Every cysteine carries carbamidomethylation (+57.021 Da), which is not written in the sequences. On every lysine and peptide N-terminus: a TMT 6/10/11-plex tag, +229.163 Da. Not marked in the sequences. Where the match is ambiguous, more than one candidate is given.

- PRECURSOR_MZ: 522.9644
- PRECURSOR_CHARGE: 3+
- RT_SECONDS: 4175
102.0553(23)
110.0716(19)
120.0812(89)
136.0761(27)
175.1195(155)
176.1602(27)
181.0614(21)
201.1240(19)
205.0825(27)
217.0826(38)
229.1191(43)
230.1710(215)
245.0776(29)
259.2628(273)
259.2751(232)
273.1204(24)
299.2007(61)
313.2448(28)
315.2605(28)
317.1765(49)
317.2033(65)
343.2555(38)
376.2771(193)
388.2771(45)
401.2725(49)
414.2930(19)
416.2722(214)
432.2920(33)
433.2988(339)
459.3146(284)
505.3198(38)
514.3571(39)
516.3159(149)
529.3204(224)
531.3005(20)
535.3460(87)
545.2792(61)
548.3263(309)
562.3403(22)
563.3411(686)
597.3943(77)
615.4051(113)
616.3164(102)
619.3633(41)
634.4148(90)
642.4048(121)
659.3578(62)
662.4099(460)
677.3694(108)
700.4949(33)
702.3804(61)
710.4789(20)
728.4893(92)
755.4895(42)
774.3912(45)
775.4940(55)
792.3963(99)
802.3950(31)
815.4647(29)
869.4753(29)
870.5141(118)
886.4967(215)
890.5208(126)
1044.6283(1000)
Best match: SVFVLDEN(deam)GK - 99%
Modifications: deamidation on N8 | Molecular formula: C65[13C]8H117N13[15N]2O22 | Theoretical neutral mass: 1565.8707 Da | Mass error: +0.4 ppm | Intensity explained: 44% | Bonds covered: 9 of 9 | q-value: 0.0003 | Protein: Thiol peroxidase (tpx, P80864) | Position in protein: 130-139 | Taxon: Bacillus subtilis | Residues the ladder does not order: none
Matched peaks:
- 102.0553: Imm-E
- 120.0812: Imm-F
- 230.1710: intact tag
- 317.2033: b1
- 376.2771: y1
- 388.2771: a2
- 416.2722: b2
- 433.2988: y2
- 531.3005: y3-NH3
- 535.3460: a3
- 548.3263: y3
- 563.3411: b3
- 634.4148: a4
- 659.3578: y4-H2O
- 662.4099: b4
- 677.3694: y4
- 774.3912: y5-H2O
- 775.4940: b5
- 792.3963: y5
- 890.5208: b6

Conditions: Taxon: Bacillus subtilis PY79. Protease used: trypsin. The experiment used Orbitrap Fusion as its mass spectrometer.